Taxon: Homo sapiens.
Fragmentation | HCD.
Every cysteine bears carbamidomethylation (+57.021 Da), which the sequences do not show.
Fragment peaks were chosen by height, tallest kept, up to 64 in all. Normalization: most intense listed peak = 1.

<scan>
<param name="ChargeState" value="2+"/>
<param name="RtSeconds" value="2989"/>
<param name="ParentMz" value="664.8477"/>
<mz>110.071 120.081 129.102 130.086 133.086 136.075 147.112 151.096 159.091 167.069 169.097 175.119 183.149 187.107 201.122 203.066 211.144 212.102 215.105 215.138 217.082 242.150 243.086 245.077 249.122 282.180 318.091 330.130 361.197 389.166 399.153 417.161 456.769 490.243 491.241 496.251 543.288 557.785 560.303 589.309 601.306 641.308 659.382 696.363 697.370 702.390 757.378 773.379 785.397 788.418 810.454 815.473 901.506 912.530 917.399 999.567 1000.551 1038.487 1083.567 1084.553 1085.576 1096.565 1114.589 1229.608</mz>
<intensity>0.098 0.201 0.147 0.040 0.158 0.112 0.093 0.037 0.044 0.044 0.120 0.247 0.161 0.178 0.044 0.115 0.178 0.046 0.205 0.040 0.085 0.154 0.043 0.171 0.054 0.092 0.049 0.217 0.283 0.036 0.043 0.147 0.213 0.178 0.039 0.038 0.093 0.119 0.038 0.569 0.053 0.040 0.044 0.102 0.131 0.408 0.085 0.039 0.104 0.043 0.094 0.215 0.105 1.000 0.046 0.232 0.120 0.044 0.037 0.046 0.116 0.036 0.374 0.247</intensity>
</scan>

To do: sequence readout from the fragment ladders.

For the precursor at m/z 664.8477 in charge state 2+, the neutral mass is 1327.681 Da.

y series, C-terminal end first, starting from the mass of water plus a proton (19.018):
y1 175.119: +156.101 = R
y2 361.197: +186.078 = W
y3 490.243: +129.046 = E
y4 589.309: +99.066 = V
y5 702.390: +113.081 = L/I
y6 815.473: +113.083 = L/I
y7 912.530: +97.057 = P
y8 999.567: +87.037 = S
y9 1114.589: +115.022 = D
y10 1229.608: +115.019 = D
Between the last y ion and the whole peptide (MH+): 99.08 = V

The b series goes from the N-terminus, and its starting value is a proton (1.007):
b2 215.105: +214.098 = possibly D + V
b3 330.130: +115.025 = D
b4 417.161: +87.031 = S

For the matched peptide, VDDSPLIVEWR, the calculated mass is 1327.677 Da. Caveat: nothing in these steps tells L from I.

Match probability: 99%
Peak annotations: [(159.091, "imm W"), (175.119, "y1+"), (183.149, "int(PL-CO)"), (187.107, "a2+"), (203.066, "int(DS)"), (211.144, "int(PL)"), (215.105, "b2+"), (318.091, "int(DDS)"), (330.130, "b3+"), (361.197, "y2+"), (389.166, "a4+"), (399.153, "b4-H2O+"), (417.161, "b4+"), (456.769, "y7++"), (490.243, "y3+"), (589.309, "y4+"), (702.390, "y5+"), (815.473, "y6+"), (912.530, "y7+"), (999.567, "y8+"), (1096.565, "y9-H2O+"), (1114.589, "y9+"), (1229.608, "y10+")]